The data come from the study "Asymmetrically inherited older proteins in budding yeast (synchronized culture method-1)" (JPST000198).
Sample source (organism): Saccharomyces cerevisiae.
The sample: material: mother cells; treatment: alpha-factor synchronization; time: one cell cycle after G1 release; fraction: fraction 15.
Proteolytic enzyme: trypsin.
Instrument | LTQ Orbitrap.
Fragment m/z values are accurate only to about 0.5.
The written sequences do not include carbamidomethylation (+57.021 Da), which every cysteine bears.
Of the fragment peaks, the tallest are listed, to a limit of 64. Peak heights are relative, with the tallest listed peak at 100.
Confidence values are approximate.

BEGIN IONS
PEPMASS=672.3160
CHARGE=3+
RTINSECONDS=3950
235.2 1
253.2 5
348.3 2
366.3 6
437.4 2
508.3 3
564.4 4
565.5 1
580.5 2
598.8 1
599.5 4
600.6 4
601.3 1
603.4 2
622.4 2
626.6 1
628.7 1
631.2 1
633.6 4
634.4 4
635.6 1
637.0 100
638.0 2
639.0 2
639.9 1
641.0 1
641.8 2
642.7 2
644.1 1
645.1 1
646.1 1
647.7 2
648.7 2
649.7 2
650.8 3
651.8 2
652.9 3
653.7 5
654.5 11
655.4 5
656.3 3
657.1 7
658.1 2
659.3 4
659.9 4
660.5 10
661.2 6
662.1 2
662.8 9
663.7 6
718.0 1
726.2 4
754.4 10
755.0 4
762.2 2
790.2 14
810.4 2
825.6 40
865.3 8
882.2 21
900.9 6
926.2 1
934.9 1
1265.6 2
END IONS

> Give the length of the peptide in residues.
Peptide length = 18 residues.

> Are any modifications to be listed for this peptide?
Modifications to report: none.

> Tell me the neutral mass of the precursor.
Applying (m/z − 1.00728) × 3 yields 2013.926 Da.

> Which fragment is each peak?
564.4 y4+; 810.4 y6+ +MD; 1265.6 y10+; 633.6 y10++; 754.4 y13++ +GGK; 790.2 y14++ +A; 825.6 y15++ +A; 882.2 y16++ +I; 253.2 b2+ +DH; 366.3 b3+ +I; 508.3 b5+ +AA; 348.3 b3-H2O+; 659.9 b13-H2O++; 565.5 y4+ isotope

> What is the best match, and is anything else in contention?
{"DHIAAGGKPVCVMDAWCK": "99%"}

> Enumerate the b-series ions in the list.
b2, b3 and b5.

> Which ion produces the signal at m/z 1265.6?
The peak at m/z 1265.6 belongs to y10+, i.e. the last 10 residues (PVCVMDAWCK), charge 1+.

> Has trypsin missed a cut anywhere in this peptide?
The peptide contains none.